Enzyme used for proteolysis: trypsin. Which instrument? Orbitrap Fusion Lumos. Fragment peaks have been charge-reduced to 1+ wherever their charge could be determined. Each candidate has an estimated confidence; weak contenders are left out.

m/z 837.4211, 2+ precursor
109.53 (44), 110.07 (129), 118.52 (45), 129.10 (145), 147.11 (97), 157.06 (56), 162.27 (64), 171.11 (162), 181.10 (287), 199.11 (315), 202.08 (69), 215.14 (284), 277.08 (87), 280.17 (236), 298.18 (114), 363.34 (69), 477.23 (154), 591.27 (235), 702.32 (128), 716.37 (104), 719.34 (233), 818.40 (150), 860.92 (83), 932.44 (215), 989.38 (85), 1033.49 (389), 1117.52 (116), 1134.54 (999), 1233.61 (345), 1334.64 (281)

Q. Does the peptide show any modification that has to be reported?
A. Modifications to report: none.

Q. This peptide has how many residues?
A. Residue count: 15.

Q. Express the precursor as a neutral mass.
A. It is 1672.828 Da, since (m/z − 1.00728) × 2 gives that value.

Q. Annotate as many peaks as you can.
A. 129.10 = y1-H2O; 147.11 = y1; 171.11 = int PT-CO; 181.10 = int PT-H2O; 199.11 = int PT; 215.14 = a2; 280.17 = int PTV-H2O; 298.18 = int PTV; 477.23 = y4; 591.27 = y5; 716.37 = y13++; 719.34 = y6; 818.40 = y7; 932.44 = y8; 1033.49 = y9; 1117.52 = y10-NH3; 1134.54 = y10; 1233.61 = y11

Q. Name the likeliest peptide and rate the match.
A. ELPTVTTNVQNSQDK (near certain, 99%)

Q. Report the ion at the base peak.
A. The identity of the m/z 1134.54 peak is y10: the last 10 residues (TTNVQNSQDK), charge 1+.